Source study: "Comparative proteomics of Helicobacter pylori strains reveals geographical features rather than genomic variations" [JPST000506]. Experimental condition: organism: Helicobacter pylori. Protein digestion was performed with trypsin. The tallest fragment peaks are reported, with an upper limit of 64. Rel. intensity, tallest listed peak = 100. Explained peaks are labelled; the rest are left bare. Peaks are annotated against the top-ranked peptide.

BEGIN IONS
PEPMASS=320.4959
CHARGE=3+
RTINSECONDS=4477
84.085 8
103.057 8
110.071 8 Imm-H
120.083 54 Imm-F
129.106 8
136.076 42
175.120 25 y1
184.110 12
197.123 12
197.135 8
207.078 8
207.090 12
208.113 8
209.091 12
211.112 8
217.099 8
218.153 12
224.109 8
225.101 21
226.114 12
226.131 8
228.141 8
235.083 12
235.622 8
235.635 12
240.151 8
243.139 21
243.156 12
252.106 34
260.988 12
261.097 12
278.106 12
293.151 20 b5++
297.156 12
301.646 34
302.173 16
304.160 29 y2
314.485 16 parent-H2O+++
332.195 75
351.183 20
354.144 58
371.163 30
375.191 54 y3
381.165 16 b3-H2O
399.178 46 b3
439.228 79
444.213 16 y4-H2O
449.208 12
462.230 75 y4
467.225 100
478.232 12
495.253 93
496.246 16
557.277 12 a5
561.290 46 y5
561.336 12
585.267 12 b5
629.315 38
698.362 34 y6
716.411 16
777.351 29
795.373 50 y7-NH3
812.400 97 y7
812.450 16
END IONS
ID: FNHVSAER
Match confidence: 0.99
Modifications: none | Chemical formula: C41H62N14O13 | Calculated monoisotopic mass: 958.4621 Da | Precursor mass error: +3.9 ppm | Precursor neutral mass: 958.466 Da